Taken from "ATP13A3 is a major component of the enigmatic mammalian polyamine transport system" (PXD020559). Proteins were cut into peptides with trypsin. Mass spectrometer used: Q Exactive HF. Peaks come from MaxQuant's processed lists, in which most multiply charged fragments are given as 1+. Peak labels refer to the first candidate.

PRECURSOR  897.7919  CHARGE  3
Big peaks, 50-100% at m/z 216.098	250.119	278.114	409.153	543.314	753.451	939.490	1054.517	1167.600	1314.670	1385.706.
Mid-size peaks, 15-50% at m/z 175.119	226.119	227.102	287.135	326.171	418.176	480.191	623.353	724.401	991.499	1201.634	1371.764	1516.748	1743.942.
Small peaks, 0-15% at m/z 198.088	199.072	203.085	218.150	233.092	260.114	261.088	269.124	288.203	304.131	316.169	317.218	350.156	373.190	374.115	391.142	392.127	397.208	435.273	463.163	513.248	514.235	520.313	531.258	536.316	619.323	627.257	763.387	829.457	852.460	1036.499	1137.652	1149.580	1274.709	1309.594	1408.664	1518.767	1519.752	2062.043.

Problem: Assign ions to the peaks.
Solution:
y2	218.150
y3	317.218
y5	543.314
y7	753.451
y11	1137.652
y12	1274.709
y13	1371.764
y16	1743.942
y19	2062.043
b2	216.098
b3	287.135
b4	418.176
b5	531.258
b2-H2O	198.088
b2-NH3	199.072
b3-H2O	269.124
b5-H2O	513.248
b5-NH3	514.235
internal TAM	304.131
internal AML	316.169
internal IDP	326.171
internal LVC(+57.02)	373.190
internal PEVA	397.208
internal PHGVID	619.323

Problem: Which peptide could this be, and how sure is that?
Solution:
1. NTAMLVC(+57.02)SAPQFPHGVIDPIPEVAK (99%)